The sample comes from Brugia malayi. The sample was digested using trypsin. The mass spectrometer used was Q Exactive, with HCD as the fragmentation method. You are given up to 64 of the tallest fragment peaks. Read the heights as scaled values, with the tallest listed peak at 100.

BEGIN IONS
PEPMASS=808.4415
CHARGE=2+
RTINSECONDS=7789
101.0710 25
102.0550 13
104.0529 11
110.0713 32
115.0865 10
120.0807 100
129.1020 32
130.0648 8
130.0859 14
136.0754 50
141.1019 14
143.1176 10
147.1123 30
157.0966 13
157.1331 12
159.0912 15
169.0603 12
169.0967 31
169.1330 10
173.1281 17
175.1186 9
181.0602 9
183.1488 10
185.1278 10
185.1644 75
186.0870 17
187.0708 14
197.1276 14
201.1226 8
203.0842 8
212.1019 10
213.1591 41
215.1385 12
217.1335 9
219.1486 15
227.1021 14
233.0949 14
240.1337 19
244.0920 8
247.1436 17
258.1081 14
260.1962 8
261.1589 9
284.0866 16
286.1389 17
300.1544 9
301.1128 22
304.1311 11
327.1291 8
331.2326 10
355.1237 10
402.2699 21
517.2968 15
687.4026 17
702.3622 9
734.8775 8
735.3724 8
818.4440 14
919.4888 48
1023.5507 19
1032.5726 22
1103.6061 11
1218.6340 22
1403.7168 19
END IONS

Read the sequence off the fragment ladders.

Precursor at m/z 808.4415 and 2+, hence neutral mass 1614.868 Da.

y series, reading in from the C-terminus, initial value water plus a proton (19.018):
y1 147.1123: +128.0945 = K
y2 260.1962: +113.0839 = L/I
y3 331.2326: +71.0364 = A
y4 402.2699: +71.0373 = A
y5 517.2968: +115.0269 = D
y7 687.4026: +170.1058 = a gap consistent with A + V, or G + L/I
y8 818.4440: +131.0414 = M
y9 919.4888: +101.0448 = T
y10 1032.5726: +113.0838 = L/I
y11 1103.6061: +71.0335 = A
y12 1218.6340: +115.0279 = D
y14 1403.7168: +185.0828 = a gap consistent with A + N, or G + Q
Remainder from the last y ion to MH+: 212.16 = a gap consistent with L/I + V

Combined: [212.16][185.0828]DALTM[170.1058]DAALK. These steps give only the mass of each gap. L stands for leucine or isoleucine, which have the same mass.

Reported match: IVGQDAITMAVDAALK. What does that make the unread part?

212.16 = IV (calculated 212.152)
185.0828 = GQ (calculated 185.080)
170.1058 = AV (calculated 170.106)
The peptide's calculated mass is 1614.865 Da.

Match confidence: very high
Fragment annotation: immonium Q (101.0710), immonium M (104.0529), y1-H2O (129.1020), y1-NH3 (130.0859), y1 (147.1123), a2 (185.1644), b2 (213.1591), internal DAA (258.1081), y2 (260.1962), internal AVD (286.1389), internal DAI (300.1544), internal GQD (301.1128), internal TMA (304.1311), y3 (331.2326), y4 (402.2699), y5 (517.2968), y7 (687.4026), y14²⁺ (702.3622), y8 (818.4440), y9 (919.4888), y10 (1032.5726), y11 (1103.6061), y12 (1218.6340), y14 (1403.7168)